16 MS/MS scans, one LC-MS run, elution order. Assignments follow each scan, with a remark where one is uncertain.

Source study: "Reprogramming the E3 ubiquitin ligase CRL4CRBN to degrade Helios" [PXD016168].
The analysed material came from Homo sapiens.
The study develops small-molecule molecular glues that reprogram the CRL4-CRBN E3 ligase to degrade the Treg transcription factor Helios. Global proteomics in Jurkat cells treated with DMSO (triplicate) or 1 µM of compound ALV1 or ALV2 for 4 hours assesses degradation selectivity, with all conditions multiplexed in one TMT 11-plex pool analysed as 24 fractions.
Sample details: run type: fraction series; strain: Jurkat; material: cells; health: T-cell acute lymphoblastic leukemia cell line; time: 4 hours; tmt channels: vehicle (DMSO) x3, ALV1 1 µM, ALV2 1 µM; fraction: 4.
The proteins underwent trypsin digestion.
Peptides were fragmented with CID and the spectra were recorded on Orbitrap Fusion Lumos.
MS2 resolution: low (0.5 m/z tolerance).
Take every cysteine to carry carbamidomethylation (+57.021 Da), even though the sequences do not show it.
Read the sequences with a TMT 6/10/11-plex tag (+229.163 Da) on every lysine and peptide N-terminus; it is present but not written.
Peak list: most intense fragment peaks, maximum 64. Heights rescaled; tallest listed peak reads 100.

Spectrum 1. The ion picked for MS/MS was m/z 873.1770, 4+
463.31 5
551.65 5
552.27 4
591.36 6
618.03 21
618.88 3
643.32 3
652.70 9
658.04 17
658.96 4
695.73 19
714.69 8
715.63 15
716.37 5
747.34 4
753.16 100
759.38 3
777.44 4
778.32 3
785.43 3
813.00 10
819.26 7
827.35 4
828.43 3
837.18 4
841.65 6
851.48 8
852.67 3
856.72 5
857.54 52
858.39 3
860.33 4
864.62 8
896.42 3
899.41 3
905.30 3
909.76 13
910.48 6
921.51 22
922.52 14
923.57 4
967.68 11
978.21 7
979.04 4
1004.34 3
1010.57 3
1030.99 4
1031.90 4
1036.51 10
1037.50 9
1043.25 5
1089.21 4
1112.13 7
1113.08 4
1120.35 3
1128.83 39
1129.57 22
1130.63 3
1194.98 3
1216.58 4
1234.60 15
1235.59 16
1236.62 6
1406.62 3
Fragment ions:
mz,ion
463.31,y_2 +SK
591.36,y_3 +Q
777.44,y_5 +GE
921.51,y_7 +GS
1036.51,y_8 +N(deam)
1234.60,y_10 +PT
618.03,y_10(2+)
1406.62,y_12 +GD
1030.99,y_18(2+)
658.04,b_8(2+)
715.63,b_9(2+) +D
909.76,b_13(2+)
695.73,b_15(3+) +HE
714.69,b_16(3+) +G
1128.83,b_17(2+) +D
753.16,b_17(3+)
857.54,b_20(3+) +PTN(deam)
1216.58,y_10-18
652.70,b_14(3+) or y_17-18(3+)
922.52,y_7+i
Sequence: NNSLSKPDDSTEAHEGDPTN(deam)GSGEQSK
Match confidence: 0.95
Elemental formula: C134[13C]12H232N37[15N]3O58; Precursor error: +1.2 ppm; Bond coverage: 11 of 26; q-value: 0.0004; Stretches of unproven order: N1-D8, S10-A13, H14-E15, P18-T19, G21-S22, G23-E24, S26-K27

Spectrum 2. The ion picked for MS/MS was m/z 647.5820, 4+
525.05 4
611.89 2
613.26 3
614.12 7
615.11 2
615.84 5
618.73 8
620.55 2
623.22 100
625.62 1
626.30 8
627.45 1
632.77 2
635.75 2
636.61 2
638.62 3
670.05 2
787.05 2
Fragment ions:
mz,ion
613.26,y_11(2+)
626.30,b_4
623.22,parent-98(4+)
627.45,b_4+i
Sequence: S(ph)GTASGGSTPHLGGPGPGRPSSK
Match confidence: 0.25
Lower-ranked matches: SGTASGGST(ph)PHLGGPGPGRPSSK [0.15]; SGTAS(ph)GGSTPHLGGPGPGRPSSK [0.10]; SGTASGGS(ph)TPHLGGPGPGRPSSK [0.10]

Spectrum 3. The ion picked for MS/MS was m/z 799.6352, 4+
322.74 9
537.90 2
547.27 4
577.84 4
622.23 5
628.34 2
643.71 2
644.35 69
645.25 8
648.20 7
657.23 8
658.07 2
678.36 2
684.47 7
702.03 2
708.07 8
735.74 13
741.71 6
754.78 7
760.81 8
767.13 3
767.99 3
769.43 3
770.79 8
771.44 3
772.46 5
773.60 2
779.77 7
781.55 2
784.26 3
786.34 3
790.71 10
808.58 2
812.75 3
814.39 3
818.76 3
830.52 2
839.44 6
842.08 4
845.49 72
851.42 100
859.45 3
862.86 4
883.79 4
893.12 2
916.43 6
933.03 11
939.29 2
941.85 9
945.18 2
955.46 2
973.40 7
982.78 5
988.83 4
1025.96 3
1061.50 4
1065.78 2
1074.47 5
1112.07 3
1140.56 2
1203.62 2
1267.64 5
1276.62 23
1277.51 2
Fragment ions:
mz,ion
547.27,y_5
644.35,y_6 +P
322.74,y_6(2+)
772.46,y_7 +Q
859.45,y_8 +S
916.43,y_9 +G
973.40,y_10 +G
1074.47,y_11 +T
708.07,y_15(2+)
830.52,b_3 +RKS
862.86,b_11(2+)
1025.96,b_15(2+)
1112.07,b_17(2+) +AT
1140.56,b_18(2+) +G
893.12,b_13-98(2+)
933.03,b_13-18(2+)
845.49,b_21-18(3+)
851.42,b_21(3+) or b_22-98(3+)
941.85,b_13(2+) or b_14-98(2+)
1276.62,b_21(2+) or b_22-98(2+)
645.25,y_6+i
773.60,y_7+i
Sequence: RKSEDGT(ph)PAEDGTPAATGGSQPPSMGR
Match confidence: 0.35
Lower-ranked matches: RKS(ph)EDGTPAEDGTPAATGGSQPPSMGR [0.30]; RKSEDGTPAEDGT(ph)PAATGGSQPPSMGR [0.20]

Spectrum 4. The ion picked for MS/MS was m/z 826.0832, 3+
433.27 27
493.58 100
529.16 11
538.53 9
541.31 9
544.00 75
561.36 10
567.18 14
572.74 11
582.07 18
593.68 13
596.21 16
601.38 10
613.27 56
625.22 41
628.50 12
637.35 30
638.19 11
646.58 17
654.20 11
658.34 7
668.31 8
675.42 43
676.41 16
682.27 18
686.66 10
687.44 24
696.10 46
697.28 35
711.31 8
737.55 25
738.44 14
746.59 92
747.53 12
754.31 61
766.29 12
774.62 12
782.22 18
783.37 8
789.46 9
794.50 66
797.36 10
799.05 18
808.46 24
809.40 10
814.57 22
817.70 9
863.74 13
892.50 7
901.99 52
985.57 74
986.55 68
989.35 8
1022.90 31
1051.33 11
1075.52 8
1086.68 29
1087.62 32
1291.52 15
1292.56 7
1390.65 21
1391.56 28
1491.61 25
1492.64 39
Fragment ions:
mz,ion
433.27,y_2 +GK
561.36,y_3 +Q
675.42,y_4 +N
774.62,y_5 +V
985.57,y_7 +PN
493.58,y_7(2+)
1086.68,y_8 +T
544.00,y_8(2+)
593.68,y_9(2+) +V
601.38,b_3 +QNE
789.46,b_5 +ST
1075.52,b_8 +N(deam)GN
582.07,b_9(2+) +S
1291.52,b_10 +E
646.58,b_10(2+)
1390.65,b_11 +V
696.10,b_11(2+)
1491.61,b_12 +T
746.59,b_12(2+)
1022.90,b_17(2+)
572.74,b_9-18(2+)
637.35,b_10-18(2+)
737.55,b_12-18(2+)
892.50,b_15-18(2+)
676.41,y_4+i
1292.56,b_10+i
Sequence: QNESTN(deam)GNSEVTPNVNQGK
Match confidence: 0.80
Lower-ranked matches: QNESTNGN(deam)SEVTPNVNQGK [0.15]

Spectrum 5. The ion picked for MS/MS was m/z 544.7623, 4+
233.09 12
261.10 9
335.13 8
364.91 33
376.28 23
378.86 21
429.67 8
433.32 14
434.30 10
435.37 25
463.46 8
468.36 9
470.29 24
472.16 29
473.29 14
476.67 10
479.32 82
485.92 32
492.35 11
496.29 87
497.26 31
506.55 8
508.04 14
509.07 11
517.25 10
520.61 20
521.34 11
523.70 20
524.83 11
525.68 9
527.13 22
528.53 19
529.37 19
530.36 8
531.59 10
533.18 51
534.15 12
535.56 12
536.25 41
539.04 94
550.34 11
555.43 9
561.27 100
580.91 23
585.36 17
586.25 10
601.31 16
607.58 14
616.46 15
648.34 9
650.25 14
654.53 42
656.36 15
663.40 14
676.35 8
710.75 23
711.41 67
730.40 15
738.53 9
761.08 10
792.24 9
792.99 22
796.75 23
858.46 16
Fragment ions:
mz,ion
335.13,y_2 +CR
472.16,y_3 +H
585.36,y_4 +I
656.36,y_5 +A
580.91,y_9(2+)
654.53,y_10(2+) +F
710.75,y_11(2+) +L
561.27,y_13(3+) +PY
496.29,b_2 +EH
378.86,b_4(2+) +PY
435.37,b_5(2+) +L
616.46,b_8(2+) +FSQ
761.08,b_10(2+) +CQ(deam)
497.26,b_2+i
Sequence: EHPYLFSQCQ(deam)AIHCR
Match confidence: 0.85
Lower-ranked matches: EHPYLFSQ(deam)CQAIHCR [0.10]
Elemental formula: C92[13C]4H143N26[15N]O27S2; Precursor error: +0.4 ppm; Bond coverage: 9 of 14; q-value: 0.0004; Stretches of unproven order: E1-H2, P3-Y4, S7-Q8, C9-Q10, C14-R15

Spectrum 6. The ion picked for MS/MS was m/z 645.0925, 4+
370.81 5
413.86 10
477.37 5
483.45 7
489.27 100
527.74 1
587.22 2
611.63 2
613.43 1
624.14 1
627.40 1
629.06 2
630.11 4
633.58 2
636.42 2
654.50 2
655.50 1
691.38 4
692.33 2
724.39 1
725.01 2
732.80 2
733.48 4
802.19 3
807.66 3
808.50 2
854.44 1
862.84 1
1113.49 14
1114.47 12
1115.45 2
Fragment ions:
mz,ion
732.80,y_10(2+)
489.27,y_10(3+)
691.38,b_4
1113.49,b_8
1114.47,b_8+i
Sequence: FQGEYGSDPEERPPNLKR
Match confidence: 0.90
Elemental formula: C108[13C]8H179N29[15N]2O35; Precursor error: +0.8 ppm; Bond coverage: 2 of 17; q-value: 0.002; Stretches of unproven order: F1-E4, Y5-D8, P9-R18

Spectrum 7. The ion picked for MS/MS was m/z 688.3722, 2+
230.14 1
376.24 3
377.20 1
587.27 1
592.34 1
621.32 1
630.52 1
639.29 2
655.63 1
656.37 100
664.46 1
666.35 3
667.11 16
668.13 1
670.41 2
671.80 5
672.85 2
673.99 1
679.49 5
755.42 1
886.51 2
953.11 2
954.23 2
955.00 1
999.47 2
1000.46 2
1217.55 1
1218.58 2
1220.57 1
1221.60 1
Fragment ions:
mz,ion
376.24,y_1 +K
592.34,y_3 +SE
679.49,parent-18(2+)
Sequence: M(ox)IMYSEK
Match confidence: 0.90
Elemental formula: C55[13C]8H104N10[15N]2O17S2; Precursor error: +0.4 ppm; Bond coverage: 2 of 6; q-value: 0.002; Peptide ends: one end was not made by the enzyme; Stretches of unproven order: M1-Y4, S5-E6

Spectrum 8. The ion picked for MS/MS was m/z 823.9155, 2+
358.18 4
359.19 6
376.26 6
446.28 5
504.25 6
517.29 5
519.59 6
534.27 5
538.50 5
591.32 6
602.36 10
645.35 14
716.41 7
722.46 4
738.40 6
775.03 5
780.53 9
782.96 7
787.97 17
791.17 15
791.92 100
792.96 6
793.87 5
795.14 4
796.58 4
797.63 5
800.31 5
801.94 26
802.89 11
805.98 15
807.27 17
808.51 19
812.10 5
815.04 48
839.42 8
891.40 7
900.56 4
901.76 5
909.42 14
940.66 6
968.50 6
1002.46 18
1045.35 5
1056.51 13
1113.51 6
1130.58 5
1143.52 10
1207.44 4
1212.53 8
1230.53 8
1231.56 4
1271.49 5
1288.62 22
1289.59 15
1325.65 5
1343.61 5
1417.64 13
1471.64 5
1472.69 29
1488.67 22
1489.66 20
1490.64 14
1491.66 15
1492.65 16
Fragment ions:
mz,ion
504.25,y_4
591.32,y_5 +S
738.40,y_6 +F
839.42,y_7 +T
1002.46,y_8 +Y
1130.58,y_9 +Q
1288.62,y_11 +GT
359.19,b_1 +Q(deam)
517.29,b_3 +GT
645.35,b_4 +Q
808.51,b_5 +Y
909.42,b_6 +T
1056.51,b_7 +F
1143.52,b_8 +S
1230.53,b_9 +S
1343.61,b_10 +I
1472.69,b_11 +E
1113.51,y_9-17
1271.49,y_11-17
891.40,b_6-18
1212.53,b_9-18
1325.65,b_10-18
780.53,a_5
815.04,parent-18(2+)
1289.59,y_11+i
Sequence: Q(deam)GTQYTFSSIER
Match confidence: 0.99
Elemental formula: C69[13C]4H112N17[15N]O25; Precursor error: +0.8 ppm; Bond coverage: 10 of 11; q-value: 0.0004; Stretches of unproven order: G2-T3

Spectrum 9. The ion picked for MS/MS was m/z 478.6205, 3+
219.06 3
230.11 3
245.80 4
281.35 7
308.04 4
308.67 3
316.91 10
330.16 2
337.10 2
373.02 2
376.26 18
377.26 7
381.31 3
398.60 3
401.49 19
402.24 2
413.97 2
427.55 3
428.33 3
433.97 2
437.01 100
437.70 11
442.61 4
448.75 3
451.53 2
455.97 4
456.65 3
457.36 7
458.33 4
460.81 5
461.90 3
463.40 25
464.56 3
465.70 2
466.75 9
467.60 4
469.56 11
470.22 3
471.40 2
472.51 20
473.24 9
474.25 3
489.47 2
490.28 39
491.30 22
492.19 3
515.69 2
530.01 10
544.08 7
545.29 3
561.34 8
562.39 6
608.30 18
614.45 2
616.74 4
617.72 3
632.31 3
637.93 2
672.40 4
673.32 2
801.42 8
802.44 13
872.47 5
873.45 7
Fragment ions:
mz,ion
376.26,y_1 +K
490.28,y_2 +N
561.34,y_3 +A
632.31,y_4 +A
316.91,y_4(2+)
381.31,y_5(2+) +E
437.70,y_6(2+) +L
672.40,b_4
801.42,b_5 +E
401.49,b_5(2+)
872.47,b_6 +A
437.01,b_6(2+)
473.24,y_2-17
463.40,b_7-18(2+)
402.24,a_2
474.25,y_2-17+i
673.32,b_4+i
Sequence: LSELEAANK isolated at M+1
Match confidence: 0.99
Elemental formula: C57[13C]8H111N13[15N]2O20; Bond coverage: 6 of 8; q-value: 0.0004; Stretches of unproven order: L1-E3

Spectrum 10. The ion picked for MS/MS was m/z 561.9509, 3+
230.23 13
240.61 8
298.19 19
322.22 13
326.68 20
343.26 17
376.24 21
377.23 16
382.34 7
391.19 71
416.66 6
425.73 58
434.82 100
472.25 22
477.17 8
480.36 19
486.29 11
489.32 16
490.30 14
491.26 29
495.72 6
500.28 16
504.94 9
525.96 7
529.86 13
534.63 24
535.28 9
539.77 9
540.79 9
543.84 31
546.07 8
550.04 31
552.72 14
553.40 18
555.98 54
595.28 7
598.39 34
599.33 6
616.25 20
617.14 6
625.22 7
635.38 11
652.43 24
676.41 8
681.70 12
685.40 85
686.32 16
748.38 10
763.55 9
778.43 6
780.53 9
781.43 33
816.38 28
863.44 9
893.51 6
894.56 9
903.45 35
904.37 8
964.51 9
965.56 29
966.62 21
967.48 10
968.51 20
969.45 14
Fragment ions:
mz,ion
322.22,y_2 +FR
598.39,y_4 +YL
685.40,y_5 +S
816.38,y_6 +M
903.45,y_7 +S
343.26,b_1 +I
480.36,b_2 +H
240.61,b_2(2+)
595.28,b_3 +N(deam)
298.19,b_3(2+)
652.43,b_4 +G
326.68,b_4(2+)
781.43,b_5 +E
391.19,b_5(2+)
434.82,b_6(2+) +S
500.28,b_7(2+) +M
543.84,b_8(2+) +S
625.22,b_9(2+) +Y
635.38,b_4-17
425.73,b_6-18(2+)
491.26,b_7-18(2+)
555.98,parent-18(3+)
599.33,y_4+i
686.32,y_5+i
904.37,y_7+i
Sequence: IHN(deam)GESMSYLFR
Match confidence: 0.98
Elemental formula: C72[13C]4H115N18[15N]O22S; Precursor error: +1.1 ppm; Bond coverage: 10 of 11; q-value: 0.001; Stretches of unproven order: F11-R12

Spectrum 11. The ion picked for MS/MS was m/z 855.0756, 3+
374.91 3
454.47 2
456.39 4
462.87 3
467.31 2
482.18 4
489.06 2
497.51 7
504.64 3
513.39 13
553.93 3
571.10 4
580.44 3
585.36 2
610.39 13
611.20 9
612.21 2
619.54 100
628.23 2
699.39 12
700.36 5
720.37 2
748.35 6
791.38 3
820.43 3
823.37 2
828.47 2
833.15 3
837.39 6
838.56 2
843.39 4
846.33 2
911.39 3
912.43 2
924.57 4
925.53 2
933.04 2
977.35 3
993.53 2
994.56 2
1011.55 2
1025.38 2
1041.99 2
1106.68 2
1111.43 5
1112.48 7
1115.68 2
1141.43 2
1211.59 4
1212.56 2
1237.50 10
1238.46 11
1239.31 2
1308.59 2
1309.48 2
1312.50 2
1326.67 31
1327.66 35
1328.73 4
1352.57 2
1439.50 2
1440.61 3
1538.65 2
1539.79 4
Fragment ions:
mz,ion
482.18,y_3 +FCR
611.20,y_4 +E
748.35,y_5 +H
911.39,y_6 +Y
1025.38,y_7 +N
513.39,y_7(2+)
1237.50,y_9 +PN(deam)
619.54,y_9(2+)
1352.57,y_10 +D
1439.50,y_11 +S
720.37,y_11(2+)
820.43,y_13(2+) +SL
456.39,b_2 +IL
585.36,b_3 +E
699.39,b_4 +N
924.57,b_6 +PQ
1011.55,b_7 +S
1211.59,b_9 +LS
1326.67,b_10 +D
1538.65,b_12 +PN(deam)
610.39,y_9-18(2+)
993.53,b_7-18
612.21,y_4+i
700.36,b_4+i
912.43,y_6+i
925.53,b_6+i
1212.56,b_9+i
Sequence: ILENPQSLSDPN(deam)NYHEFCR
Match confidence: 0.95
Elemental formula: C108[13C]4H168N29[15N]O37S; Precursor error: +1.5 ppm; Bond coverage: 13 of 18; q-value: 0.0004; Stretches of unproven order: I1-L2, P5-Q6, P11-N12, F17-R19

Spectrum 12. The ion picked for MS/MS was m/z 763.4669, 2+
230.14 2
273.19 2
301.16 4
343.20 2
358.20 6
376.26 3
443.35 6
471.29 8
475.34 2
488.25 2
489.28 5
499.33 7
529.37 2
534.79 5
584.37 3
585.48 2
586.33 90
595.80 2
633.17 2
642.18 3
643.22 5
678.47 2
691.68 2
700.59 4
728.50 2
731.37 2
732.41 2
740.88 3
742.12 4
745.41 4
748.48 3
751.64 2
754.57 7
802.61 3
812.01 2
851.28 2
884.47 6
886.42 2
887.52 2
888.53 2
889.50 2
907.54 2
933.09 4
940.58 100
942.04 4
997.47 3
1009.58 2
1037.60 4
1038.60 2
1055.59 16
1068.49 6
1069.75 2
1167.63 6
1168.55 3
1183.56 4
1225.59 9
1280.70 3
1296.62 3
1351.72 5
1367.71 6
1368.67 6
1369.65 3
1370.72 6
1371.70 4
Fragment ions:
mz,ion
529.37,y_5
940.58,y_9
1055.59,y_10 +N(deam)
1225.59,y_12 +GL
301.16,b_1 +A
358.20,b_2 +G
471.29,b_3 +L
586.33,b_4 +N(deam)
643.22,b_5 +G
884.47,b_7 +LQ
997.47,b_8 +L
1068.49,b_9 +A
1167.63,b_10 +V
1280.70,b_11 +L
1351.72,b_12 +A
1037.60,y_10-18
273.19,a_1
443.35,a_3
754.57,parent-18(2+)
1168.55,b_10+i
Sequence: AGLN(deam)GLQLAVLAR
Match confidence: 0.99
Elemental formula: C65[13C]4H121N18[15N]O19; Precursor error: +0.1 ppm; Bond coverage: 11 of 12; Stretches of unproven order: L6-Q7

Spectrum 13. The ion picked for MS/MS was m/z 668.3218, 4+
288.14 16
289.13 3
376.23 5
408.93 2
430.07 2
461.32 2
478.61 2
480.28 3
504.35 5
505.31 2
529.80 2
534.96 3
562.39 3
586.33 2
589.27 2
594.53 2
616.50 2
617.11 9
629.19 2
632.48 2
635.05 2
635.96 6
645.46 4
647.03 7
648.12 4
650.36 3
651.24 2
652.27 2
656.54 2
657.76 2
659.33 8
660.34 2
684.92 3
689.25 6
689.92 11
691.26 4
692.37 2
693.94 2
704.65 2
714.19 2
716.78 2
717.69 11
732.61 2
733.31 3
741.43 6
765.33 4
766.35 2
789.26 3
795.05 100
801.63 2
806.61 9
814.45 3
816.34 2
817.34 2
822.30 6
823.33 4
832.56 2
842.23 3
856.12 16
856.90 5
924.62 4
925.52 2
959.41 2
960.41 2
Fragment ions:
mz,ion
288.14,y_2 +LR
691.26,y_5 +CQD
822.30,y_6 +M
959.41,y_7 +H
650.36,b_3 +CFL
765.33,b_4 +D
689.25,b_9(2+)
806.61,b_11(2+) +SF
856.12,b_12(2+) +V
795.05,b_17(3+)
651.24,b_3+i
692.37,y_5+i
766.35,b_4+i
960.41,y_7+i
Sequence: CFLDRFPPDSFVHMCQDLR isolated at M+1
Match confidence: 0.99
Elemental formula: C115[13C]4H178N31[15N]O32S3; Bond coverage: 8 of 18; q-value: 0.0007; Stretches of unproven order: C1-L3, R5-D9, S10-F11, C15-D17, L18-R19

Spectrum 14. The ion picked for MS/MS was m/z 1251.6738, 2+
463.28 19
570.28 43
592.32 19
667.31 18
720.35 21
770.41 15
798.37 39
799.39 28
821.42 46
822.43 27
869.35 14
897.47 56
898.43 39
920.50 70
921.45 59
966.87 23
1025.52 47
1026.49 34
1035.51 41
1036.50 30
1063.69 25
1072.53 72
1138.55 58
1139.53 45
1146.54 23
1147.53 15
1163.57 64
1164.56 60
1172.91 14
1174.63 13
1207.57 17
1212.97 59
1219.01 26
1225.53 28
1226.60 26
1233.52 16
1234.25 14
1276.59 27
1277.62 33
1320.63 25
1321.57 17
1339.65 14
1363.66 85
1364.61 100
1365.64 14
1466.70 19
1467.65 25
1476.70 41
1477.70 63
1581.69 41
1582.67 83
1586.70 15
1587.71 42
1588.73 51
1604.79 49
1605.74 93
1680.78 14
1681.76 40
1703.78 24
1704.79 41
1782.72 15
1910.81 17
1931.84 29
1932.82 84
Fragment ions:
mz,ion
463.28,y_2 +SK
592.32,y_3 +E
720.35,y_4 +Q
821.42,y_5 +T
920.50,y_6 +V
1035.51,y_7 +D
1163.57,y_8 +Q
1276.59,y_9 +I
1363.66,y_10 +S
1476.70,y_11 +L
1604.79,y_12 +Q
1703.78,y_13 +V
1931.84,y_15 +PM
1072.53,y_17(2+) +PN
570.28,b_3 +EPN
667.31,b_4 +P
798.37,b_5 +M
897.47,b_6 +V
1025.52,b_7 +Q
1138.55,b_8 +L
1225.53,b_9 +S
1466.70,b_11 +IQ
1581.69,b_12 +D
1680.78,b_13 +V
1146.54,y_8-17
1207.57,b_9-18
1320.63,b_10-18
770.41,a_5
869.35,a_6
822.43,y_5+i
898.43,b_6+i
1026.49,b_7+i
1036.50,y_7+i
1139.53,b_8+i
1147.53,y_8-17+i
1164.56,y_8+i
1226.60,b_9+i
1321.57,b_10-18+i
Sequence: EPNPMVQLSIQDVTQESK isolated at M+1
Match confidence: 0.98
Elemental formula: C102[13C]8H183N25[15N]2O36S; Bond coverage: 15 of 17; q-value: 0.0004; Stretches of unproven order: P2-N3, S17-K18

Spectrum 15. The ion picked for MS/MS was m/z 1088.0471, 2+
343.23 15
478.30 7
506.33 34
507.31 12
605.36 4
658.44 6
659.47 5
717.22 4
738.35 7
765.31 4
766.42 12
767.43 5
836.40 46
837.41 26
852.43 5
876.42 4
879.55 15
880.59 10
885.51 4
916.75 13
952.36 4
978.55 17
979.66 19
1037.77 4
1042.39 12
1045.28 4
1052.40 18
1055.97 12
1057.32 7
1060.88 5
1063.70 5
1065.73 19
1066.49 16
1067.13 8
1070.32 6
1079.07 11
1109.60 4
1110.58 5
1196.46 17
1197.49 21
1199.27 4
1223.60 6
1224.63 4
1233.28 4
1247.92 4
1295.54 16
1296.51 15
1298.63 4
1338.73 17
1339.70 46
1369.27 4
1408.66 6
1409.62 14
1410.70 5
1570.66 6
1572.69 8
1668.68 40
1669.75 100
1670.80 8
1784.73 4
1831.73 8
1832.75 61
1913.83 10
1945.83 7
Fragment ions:
mz,ion
605.36,y_5
765.31,y_6 +C
836.40,y_7 +A
1066.49,y_9 +N(deam)D
1197.49,y_10 +M
1296.51,y_11 +V
1409.62,y_12 +L
1572.69,y_13 +Y
1669.75,y_14 +P
1832.75,y_15 +Y
916.75,y_15(2+)
343.23,b_1 +I
506.33,b_2 +Y
766.42,b_4 +PY
879.55,b_5 +L
978.55,b_6 +V
1109.60,b_7 +M
1224.63,b_8 +N(deam)
1339.70,b_9 +D
1410.70,b_10 +A
1570.66,b_11 +C
1784.73,b_13 +LT
1913.83,b_14 +E
478.30,a_2
738.35,a_4
1079.07,parent-18(2+)
507.31,b_2+i
767.43,b_4+i
837.41,y_7+i
880.59,b_5+i
1670.80,y_14+i
Sequence: IYPYLVMN(deam)DACLTESR
Match confidence: 0.70
Lower-ranked matches: IYPYLVMNDACLTESR isolated at M+1 [0.15]

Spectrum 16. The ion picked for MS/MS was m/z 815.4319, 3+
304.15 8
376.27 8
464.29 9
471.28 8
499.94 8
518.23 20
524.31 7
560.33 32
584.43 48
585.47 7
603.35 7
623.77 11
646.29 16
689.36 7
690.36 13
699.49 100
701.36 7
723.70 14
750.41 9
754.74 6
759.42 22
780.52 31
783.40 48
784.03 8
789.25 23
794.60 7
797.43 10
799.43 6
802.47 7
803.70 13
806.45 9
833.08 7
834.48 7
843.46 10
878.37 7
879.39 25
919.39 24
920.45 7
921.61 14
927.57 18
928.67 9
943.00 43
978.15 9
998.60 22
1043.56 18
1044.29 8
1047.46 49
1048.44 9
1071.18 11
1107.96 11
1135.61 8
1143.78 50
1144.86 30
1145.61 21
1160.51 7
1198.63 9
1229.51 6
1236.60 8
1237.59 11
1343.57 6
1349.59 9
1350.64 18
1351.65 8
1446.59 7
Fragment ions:
mz,ion
304.15,y_2 +ER
518.23,y_4 +DV
646.29,y_5 +Q
759.42,y_6 +L
919.39,y_7 +C
1047.46,y_8 +Q
524.31,y_8(2+)
1160.51,y_9 +I
1446.59,y_12 +N(deam)GN
723.70,y_12(2+)
833.08,y_14(2+) +FA
471.28,b_3 +AVA
584.43,b_4 +I
780.52,b_6 +PV
927.57,b_7 +F
464.29,b_7(2+)
998.60,b_8 +A
499.94,b_8(2+)
699.49,b_12(2+)
843.46,b_14(2+) +QC
1071.18,b_18(2+)
1135.61,b_19(2+) +E
750.41,y_13-18(2+)
690.36,b_12-18(2+)
834.48,b_14-18(2+)
585.47,b_4+i
920.45,y_7+i
928.67,b_7+i
1048.44,y_8+i
Sequence: AVAIPVFAN(deam)GNIQCLQDVER
Match confidence: 0.70
Lower-ranked matches: AVAIPVFANGN(deam)IQCLQDVER [0.20]